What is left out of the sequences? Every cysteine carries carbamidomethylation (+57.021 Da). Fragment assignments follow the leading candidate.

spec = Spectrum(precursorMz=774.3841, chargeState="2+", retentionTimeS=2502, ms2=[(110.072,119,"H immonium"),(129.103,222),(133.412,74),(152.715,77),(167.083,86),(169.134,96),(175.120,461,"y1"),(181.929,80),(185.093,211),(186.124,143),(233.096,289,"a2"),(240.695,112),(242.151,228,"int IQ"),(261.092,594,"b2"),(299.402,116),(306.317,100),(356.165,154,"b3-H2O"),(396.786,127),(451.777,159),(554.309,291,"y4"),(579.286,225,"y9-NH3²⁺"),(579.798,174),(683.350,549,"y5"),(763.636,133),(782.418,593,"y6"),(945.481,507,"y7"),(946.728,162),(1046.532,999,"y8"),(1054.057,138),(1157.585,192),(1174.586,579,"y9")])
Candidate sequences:
- EMIQTYVEHIER: 99%
Molecular formula: C67H106N18O22S | Calculated monoisotopic mass: 1546.7450 Da | Matched intensity: 70% | Bond coverage: 8 of 11

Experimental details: In terms of species, the sample is from Homo sapiens. How were the ions fragmented? By HCD.